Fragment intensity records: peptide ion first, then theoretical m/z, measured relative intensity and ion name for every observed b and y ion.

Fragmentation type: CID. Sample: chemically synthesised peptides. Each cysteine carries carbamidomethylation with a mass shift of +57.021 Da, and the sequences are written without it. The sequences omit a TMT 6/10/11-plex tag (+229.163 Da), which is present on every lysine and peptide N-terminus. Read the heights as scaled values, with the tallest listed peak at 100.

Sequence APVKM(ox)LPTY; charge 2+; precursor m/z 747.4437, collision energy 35
peak 283.129 I=3 = y2
peak 301.207 I=38 = b1
peak 380.182 I=23 = y3
peak 398.260 I=1 = b2
peak 427.797 I=18 = b4²⁺
peak 493.266 I=4 = y4
peak 497.328 I=5 = b3
peak 501.315 I=28 = b5²⁺
peak 548.817 I=2 = y7²⁺
peak 557.857 I=100 = b6²⁺
peak 597.344 I=23 = y8²⁺
peak 606.383 I=9 = b7²⁺
peak 640.301 I=1 = y5
peak 656.907 I=28 = b8²⁺
peak 854.586 I=6 = b4
peak 997.559 I=6 = y6
peak 1001.622 I=7 = b5
peak 1096.627 I=1 = y7
peak 1114.706 I=22 = b6
peak 1193.680 I=46 = y8

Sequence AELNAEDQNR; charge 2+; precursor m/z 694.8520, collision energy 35
peak 289.162 I=2 = y2
peak 301.207 I=10 = b1
peak 417.220 I=71 = y3
peak 430.250 I=26 = b2
peak 480.231 I=1 = y8²⁺
peak 532.247 I=22 = y4
peak 543.334 I=14 = b3
peak 544.752 I=2 = y9²⁺
peak 657.377 I=23 = b4
peak 661.290 I=4 = y5
peak 728.414 I=17 = b5
peak 732.327 I=8 = y6
peak 846.370 I=12 = y7
peak 857.457 I=36 = b6
peak 959.454 I=21 = y8
peak 972.484 I=100 = b7
peak 1088.497 I=13 = y9
peak 1100.542 I=8 = b8
peak 1214.585 I=10 = b9

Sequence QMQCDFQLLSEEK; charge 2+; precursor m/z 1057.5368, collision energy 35
peak 358.229 I=16 = b1
peak 376.276 I=22 = y1
peak 489.269 I=15 = b2
peak 505.318 I=23 = y2
peak 617.328 I=23 = b3
peak 634.361 I=14 = y3
peak 721.393 I=55 = y4
peak 749.376 I=5 = y10²⁺
peak 777.359 I=8 = b4
peak 834.477 I=37 = y5
peak 892.385 I=100 = b5
peak 947.561 I=27 = y6
peak 1039.454 I=19 = b6
peak 1075.620 I=6 = y7
peak 1167.512 I=32 = b7
peak 1222.688 I=69 = y8
peak 1280.596 I=30 = b8
peak 1337.715 I=9 = y9
peak 1393.681 I=29 = b9
peak 1480.713 I=8 = b10
peak 1497.746 I=14 = y10
peak 1609.755 I=13 = b11
peak 1625.804 I=7 = y11
peak 1738.798 I=9 = b12
peak 1756.845 I=16 = y12

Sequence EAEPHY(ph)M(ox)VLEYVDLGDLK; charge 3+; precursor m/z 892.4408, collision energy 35
peak 359.213 I=2 = b1
peak 376.276 I=20 = y1
peak 430.250 I=3 = b2
peak 445.263 I=1 = y6²⁺
peak 489.360 I=26 = y2
peak 518.721 I=5 = b6²⁺
peak 559.292 I=11 = b3
peak 576.329 I=1 = y8²⁺
peak 592.238 I=11 = b7²⁺
peak 604.387 I=16 = y3
peak 640.850 I=3 = y9²⁺
peak 641.772 I=13 = b8²⁺
peak 656.345 I=2 = b4
peak 661.408 I=49 = y4
peak 697.392 I=2 = y10²⁺
peak 698.315 I=23 = b9²⁺
peak 762.836 I=64 = b10²⁺
peak 774.492 I=25 = y5
peak 793.404 I=5 = b5
peak 820.444 I=2 = y12²⁺
peak 844.367 I=70 = b11²⁺
peak 941.959 I=2 = y13²⁺
peak 951.415 I=100 = b13²⁺
peak 988.588 I=16 = y7
peak 1007.957 I=35 = b14²⁺
peak 1010.489 I=3 = y14²⁺
peak 1036.434 I=24 = b6
peak 1059.015 I=13 = y15²⁺
peak 1093.981 I=36 = b16²⁺
peak 1123.536 I=4 = y16²⁺
peak 1150.523 I=28 = b17²⁺
peak 1151.651 I=23 = y8
peak 1159.055 I=3 = y17²⁺
peak 1183.469 I=3 = b7
peak 1280.694 I=6 = y9
peak 1282.538 I=3 = b8
peak 1393.778 I=3 = y10
peak 1395.622 I=3 = b9
peak 1524.664 I=2 = b10

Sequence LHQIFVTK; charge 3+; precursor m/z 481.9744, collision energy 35
peak 288.700 I=2 = y3²⁺
peak 304.690 I=73 = b3²⁺
peak 343.254 I=4 = b1
peak 361.232 I=91 = b4²⁺
peak 362.234 I=37 = y4²⁺
peak 376.276 I=23 = y1
peak 418.776 I=2 = y5²⁺
peak 434.766 I=100 = b5²⁺
peak 477.323 I=55 = y2
peak 534.824 I=9 = b7²⁺
peak 576.392 I=46 = y3
peak 608.372 I=11 = b3
peak 721.456 I=10 = b4
peak 723.460 I=57 = y4
peak 836.544 I=3 = y5
peak 868.524 I=3 = b5

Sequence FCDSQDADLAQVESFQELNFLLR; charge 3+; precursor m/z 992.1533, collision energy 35
peak 288.203 I=16 = y2
peak 377.239 I=4 = b1
peak 401.287 I=35 = y3
peak 537.269 I=6 = b2
peak 548.355 I=59 = y4
peak 652.296 I=10 = b3
peak 662.398 I=100 = y5
peak 698.367 I=2 = y11²⁺
peak 739.328 I=8 = b4
peak 747.901 I=8 = y12²⁺
peak 775.482 I=37 = y6
peak 811.930 I=10 = y13²⁺
peak 847.449 I=2 = y14²⁺
peak 867.387 I=18 = b5
peak 904.525 I=39 = y7
peak 961.505 I=12 = y16²⁺
peak 982.414 I=6 = b6
peak 1032.584 I=57 = y8
peak 1053.451 I=22 = b7
peak 1054.537 I=12 = y18²⁺
peak 1118.566 I=2 = y19²⁺
peak 1162.082 I=6 = y20²⁺
peak 1168.478 I=37 = b8
peak 1179.652 I=31 = y9
peak 1266.684 I=39 = y10
peak 1281.562 I=43 = b9
peak 1299.611 I=4 = y22²⁺
peak 1352.599 I=55 = b10
peak 1395.727 I=41 = y11
peak 1480.658 I=37 = b11
peak 1494.795 I=12 = y12
peak 1579.726 I=31 = b12
peak 1622.854 I=4 = y13
peak 1708.769 I=20 = b13
peak 1795.801 I=4 = b14
peak 1942.869 I=8 = b15

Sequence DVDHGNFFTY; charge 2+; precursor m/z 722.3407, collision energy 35
peak 283.129 I=3 = y2
peak 345.197 I=3 = b1
peak 377.190 I=5 = b5²⁺
peak 430.197 I=2 = y3
peak 434.212 I=42 = b6²⁺
peak 444.266 I=2 = b2
peak 507.746 I=100 = b7²⁺
peak 550.246 I=2 = y9²⁺
peak 559.292 I=23 = b3
peak 581.280 I=90 = b8²⁺
peak 631.804 I=47 = b9²⁺
peak 691.309 I=2 = y5
peak 696.351 I=21 = b4
peak 748.330 I=2 = y6
peak 753.373 I=5 = b5
peak 867.416 I=15 = b6
peak 885.389 I=6 = y7
peak 1014.484 I=18 = b7
peak 1099.484 I=3 = y9
peak 1161.553 I=5 = b8

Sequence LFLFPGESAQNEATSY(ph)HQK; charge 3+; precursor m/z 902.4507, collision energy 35
peak 321.200 I=5 = y3²⁺
peak 343.254 I=11 = b1
peak 376.276 I=43 = y1
peak 442.715 I=7 = y4²⁺
peak 486.231 I=27 = y5²⁺
peak 490.323 I=17 = b2
peak 504.334 I=13 = y2
peak 536.755 I=16 = y6²⁺
peak 572.273 I=18 = y7²⁺
peak 603.407 I=24 = b3
peak 636.795 I=4 = y8²⁺
peak 641.393 I=18 = y3
peak 693.816 I=11 = y9²⁺
peak 750.475 I=72 = b4
peak 757.846 I=12 = y10²⁺
peak 793.364 I=11 = y11²⁺
peak 836.880 I=23 = y12²⁺
peak 847.528 I=15 = b5
peak 884.423 I=100 = y4
peak 929.912 I=19 = y14²⁺
peak 971.455 I=26 = y5
peak 978.439 I=42 = y15²⁺
peak 1033.592 I=23 = b7
peak 1051.973 I=13 = y16²⁺
peak 1072.503 I=38 = y6
peak 1101.509 I=6 = b17²⁺
peak 1108.515 I=9 = y17²⁺
peak 1120.624 I=10 = b8
peak 1143.540 I=14 = y7
peak 1165.538 I=18 = b18²⁺
peak 1182.049 I=10 = y18²⁺
peak 1191.661 I=15 = b9
peak 1272.582 I=1 = y8
peak 1319.720 I=13 = b10
peak 1386.625 I=4 = y9
peak 1433.763 I=2 = b11
peak 1562.805 I=8 = b12
peak 1585.721 I=2 = y11
peak 1633.842 I=4 = b13
peak 1734.890 I=3 = b14
peak 1821.922 I=2 = b15

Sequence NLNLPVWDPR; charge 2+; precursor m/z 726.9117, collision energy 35
peak 272.172 I=83 = y2
peak 344.213 I=2 = b1
peak 457.297 I=2 = b2
peak 571.340 I=6 = b3
peak 684.424 I=16 = b4
peak 769.399 I=3 = y6
peak 880.545 I=4 = b6
peak 882.483 I=2 = y7
peak 996.526 I=1 = y8
peak 1066.625 I=2 = b7
peak 1109.610 I=1 = y9
peak 1181.652 I=100 = b8